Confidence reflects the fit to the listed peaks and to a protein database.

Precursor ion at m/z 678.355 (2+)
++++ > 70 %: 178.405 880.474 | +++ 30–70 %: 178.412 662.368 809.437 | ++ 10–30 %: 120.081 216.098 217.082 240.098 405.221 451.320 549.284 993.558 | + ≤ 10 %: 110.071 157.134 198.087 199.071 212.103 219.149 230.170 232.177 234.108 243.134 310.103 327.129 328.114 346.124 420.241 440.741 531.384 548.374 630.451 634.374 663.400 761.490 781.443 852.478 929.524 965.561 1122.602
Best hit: (+304.21)-DELFALEQS
Confidence in the match: 99%
Modified residues: a TMTpro tag on the N-terminus
Calculated monoisotopic mass: 1354.6941 Da
Share of listed intensity explained: 53%
Protein: Fascin (FSCN1, Q16658)
Location: 251-259
Organism: Homo sapiens
Peak annotations: immonium F 120.081, y2-H2O 216.098, y2-NH3 217.082, y2 234.108, int EL 243.134, y3-NH3 346.124, b1 420.241, b2 549.284, a3 634.374, b3 662.368, a4 781.443, b4 809.437, a5 852.478, b5 880.474, a6 965.561, b6 993.558, b7 1122.602

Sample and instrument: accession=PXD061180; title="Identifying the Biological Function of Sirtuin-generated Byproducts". Material from Homo sapiens was analysed. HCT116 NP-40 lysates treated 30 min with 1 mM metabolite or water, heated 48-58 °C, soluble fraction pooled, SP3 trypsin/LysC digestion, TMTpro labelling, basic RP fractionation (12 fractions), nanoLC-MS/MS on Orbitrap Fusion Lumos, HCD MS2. Conditions of this sample: strain: HCT116; material: cell lysate; extract: soluble fraction after 48-58 °C heat gradient; multiplexed treatments: water control, O-acetyl-ADP-ribose, ADP-ribose, nicotinamide, NAD, AMP (1 mM each). Enzyme: trypsin. Instrument: Orbitrap Fusion Lumos (fragmentation by HCD).